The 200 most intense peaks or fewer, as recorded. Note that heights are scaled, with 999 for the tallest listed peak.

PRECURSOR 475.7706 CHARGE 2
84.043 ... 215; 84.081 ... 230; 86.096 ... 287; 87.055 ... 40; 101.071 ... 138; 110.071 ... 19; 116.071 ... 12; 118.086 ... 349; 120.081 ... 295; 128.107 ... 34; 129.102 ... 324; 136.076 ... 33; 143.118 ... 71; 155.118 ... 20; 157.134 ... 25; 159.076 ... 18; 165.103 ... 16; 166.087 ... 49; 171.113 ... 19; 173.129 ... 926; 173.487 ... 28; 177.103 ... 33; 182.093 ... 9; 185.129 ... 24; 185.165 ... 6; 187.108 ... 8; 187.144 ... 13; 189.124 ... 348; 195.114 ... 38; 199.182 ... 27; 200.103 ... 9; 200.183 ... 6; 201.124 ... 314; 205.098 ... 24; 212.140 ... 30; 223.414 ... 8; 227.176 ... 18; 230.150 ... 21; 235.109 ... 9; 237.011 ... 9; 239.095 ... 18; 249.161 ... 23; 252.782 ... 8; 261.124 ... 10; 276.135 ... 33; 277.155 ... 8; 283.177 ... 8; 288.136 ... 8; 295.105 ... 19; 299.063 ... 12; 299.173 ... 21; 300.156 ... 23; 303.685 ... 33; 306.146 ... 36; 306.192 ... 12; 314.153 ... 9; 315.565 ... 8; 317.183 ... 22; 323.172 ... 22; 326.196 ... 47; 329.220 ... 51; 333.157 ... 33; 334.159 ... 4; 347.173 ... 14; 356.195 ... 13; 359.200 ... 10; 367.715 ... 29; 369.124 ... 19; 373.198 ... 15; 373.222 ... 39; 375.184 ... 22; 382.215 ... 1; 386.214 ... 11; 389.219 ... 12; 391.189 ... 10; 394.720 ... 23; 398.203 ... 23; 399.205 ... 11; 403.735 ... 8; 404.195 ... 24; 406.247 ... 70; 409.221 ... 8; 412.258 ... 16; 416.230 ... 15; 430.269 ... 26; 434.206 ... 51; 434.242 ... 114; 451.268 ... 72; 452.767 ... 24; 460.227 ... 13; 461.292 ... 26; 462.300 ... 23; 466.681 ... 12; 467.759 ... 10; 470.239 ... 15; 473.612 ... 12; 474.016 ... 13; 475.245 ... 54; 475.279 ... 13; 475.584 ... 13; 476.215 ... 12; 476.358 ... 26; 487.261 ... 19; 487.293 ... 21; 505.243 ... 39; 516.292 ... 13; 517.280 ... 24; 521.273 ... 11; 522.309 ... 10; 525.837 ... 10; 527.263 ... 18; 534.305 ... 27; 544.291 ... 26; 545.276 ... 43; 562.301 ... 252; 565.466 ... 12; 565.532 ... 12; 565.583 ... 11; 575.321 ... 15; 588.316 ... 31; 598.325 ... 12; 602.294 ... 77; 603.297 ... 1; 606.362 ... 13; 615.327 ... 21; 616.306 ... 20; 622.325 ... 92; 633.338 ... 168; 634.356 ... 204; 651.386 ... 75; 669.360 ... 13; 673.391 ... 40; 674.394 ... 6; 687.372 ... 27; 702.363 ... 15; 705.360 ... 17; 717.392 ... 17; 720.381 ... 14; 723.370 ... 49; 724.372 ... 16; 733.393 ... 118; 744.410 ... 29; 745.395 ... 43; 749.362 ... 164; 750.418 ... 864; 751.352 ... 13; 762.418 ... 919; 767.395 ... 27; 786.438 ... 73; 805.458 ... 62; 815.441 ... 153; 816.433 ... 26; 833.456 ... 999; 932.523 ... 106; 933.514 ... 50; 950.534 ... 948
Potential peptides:
1) SIKTGFQAV, 99%
Modified residues: none; Elemental formula: C43H71N11O13; Calculated mass: 949.5233 Da; Explained intensity: 69%; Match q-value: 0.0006; Measured neutral mass: 949.527 Da; Order not fixed by the main ion series: S1-I2
Fragment matches: 833.456 -> b8; 950.534 -> precursor; 173.129 -> a2; 762.418 -> b7; 750.418 -> y7; 118.086 -> y1; 189.124 -> y2; 201.124 -> b2; 120.081 -> imm. F; 86.096 -> imm. L/I; 84.081 -> imm. K-NH3; 634.356 -> b6; 815.441 -> b8-H2O; 101.071 -> imm. Q; 733.393 -> y7-NH3; 434.242 -> int. KTGF; 622.325 -> y6; 805.458 -> a8; 434.206 -> int. TGFQ; 329.220 -> b3; 745.395 -> b7-NH3; 306.146 -> int. TGF; 333.157 -> int. GFQ; 276.135 -> int. FQ; 177.103 -> int. GF-CO; 212.140 -> int. KT-H2O; 744.410 -> b7-H2O; 816.433 -> b8-NH3; 430.269 -> b4; 404.195 -> int. GFQA; 205.098 -> int. GF; 300.156 -> y3-NH3; 317.183 -> y3; 487.293 -> b5; 230.150 -> int. KT; 299.173 -> y3-H2O; 171.113 -> y2-H2O; 159.076 -> int. TG; 412.258 -> b4-H2O; 373.198 -> b7-NH3^2; 347.173 -> int. FQA; 606.362 -> a6; 521.273 -> y5; 200.103 -> int. QA; 288.136 -> int. TGF-H2O; 334.159 -> int. GFQ iso1

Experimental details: The sample comes from Homo sapiens. Conditions of this sample: run type: fraction series; strain: SK-N-MC expressing HLA-A*02:01; material: cells; health: Ewing sarcoma; treatment: untreated; extract: HLA class I peptides (bb7.2 immunoprecipitation); fraction: 7. No protease step here; the peptides were measured undigested. MS used: Orbitrap Fusion.